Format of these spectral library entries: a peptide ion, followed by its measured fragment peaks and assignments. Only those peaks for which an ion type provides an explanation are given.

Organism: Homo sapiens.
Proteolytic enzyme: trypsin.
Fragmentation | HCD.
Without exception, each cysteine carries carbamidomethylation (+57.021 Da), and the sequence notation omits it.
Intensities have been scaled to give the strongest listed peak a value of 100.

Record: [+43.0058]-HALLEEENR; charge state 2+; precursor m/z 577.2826
789.371(100%) = y6;
973.492(81%) = y8;
902.455(78%) = y7;
676.288(55%) = y5;
252.108(47%) = b2;
181.072(37%) = b1;
547.245(25%) = y4;
568.768(22%) = p-NH3++;
289.161(19%) = y2;
365.192(16%) = b3;
418.204(9%) = y3
ID confidence: firm, 99%

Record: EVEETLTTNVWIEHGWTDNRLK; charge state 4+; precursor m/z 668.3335
777.892(100%) = y12++;
201.123(48%) = a2;
985.498(41%) = y16++;
884.447(39%) = y14++;
684.853(38%) = y11++;
934.970(34%) = y15++;
187.144(27%) = internal-TL-CO;
827.426(26%) = y13++;
211.107(25%) = b2-H2O;
989.513(24%) = y8;
530.341(24%) = y4;
259.092(20%) = internal-EE;
563.790(19%) = y9++;
628.310(17%) = y10++;
241.081(17%) = internal-EE-H2O;
340.149(16%) = b3-H2O;
229.118(14%) = b2;
159.091(14%) = Imm-W;
976.984(13%) = y16-NH3++;
215.138(13%) = internal-TL;
570.239(12%) = b5-H2O;
1126.578(11%) = y9;
213.087(11%) = internal-ET-H2O;
746.415(11%) = y6;
216.097(10%) = internal-TN;
926.465(10%) = y15-NH3++;
231.097(9%) = internal-ET;
769.378(9%) = y12-NH3++;
203.102(8%) = internal-TT;
1255.606(8%) = y10;
619.308(8%) = y10-H2O++;
932.484(8%) = y7
ID confidence: firm, 99%

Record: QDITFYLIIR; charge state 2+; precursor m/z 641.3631
925.548(100%) = y7;
677.433(88%) = y5;
632.357(87%) = p-H2O++;
824.500(76%) = y6;
1038.633(47%) = y8;
244.092(42%) = b2;
514.370(37%) = y4;
226.082(37%) = b2-H2O;
441.197(30%) = b4-NH3;
401.286(22%) = y3;
175.119(18%) = y1;
357.176(17%) = b3;
1153.659(15%) = y9;
288.202(14%) = y2;
339.166(13%) = b3-H2O;
227.065(13%) = b2-NH3;
340.148(9%) = b3-NH3;
221.128(9%) = internal-TF-CO;
216.098(7%) = a2;
120.081(6%) = Imm-F;
249.123(5%) = internal-TF
ID confidence: firm, 99%

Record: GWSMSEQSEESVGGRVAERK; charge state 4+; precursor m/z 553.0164
594.331(100%) = y11++;
702.368(92%) = y13++;
244.109(78%) = b2;
529.810(75%) = y10++;
436.759(74%) = y8++;
216.114(71%) = a2;
874.437(52%) = y16++;
658.852(39%) = y12++;
191.086(37%) = internal-SM-CO;
217.083(35%) = internal-SE;
129.103(34%) = y1-H2O;
147.114(26%) = y1;
766.398(25%) = y14++;
757.889(25%) = y14-NH3++;
102.056(24%) = Imm-E;
486.293(23%) = y9++;
189.088(23%) = internal-SE-CO;
219.081(22%) = internal-SM;
331.142(18%) = b3;
199.072(17%) = internal-SE-H2O;
130.087(17%) = y1-NH3;
865.437(16%) = y16-H2O++;
865.926(16%) = y16-NH3++;
693.357(14%) = y13-H2O++;
101.072(14%) = Imm-Q;
585.816(14%) = y11-NH3++
ID confidence: firm, 99%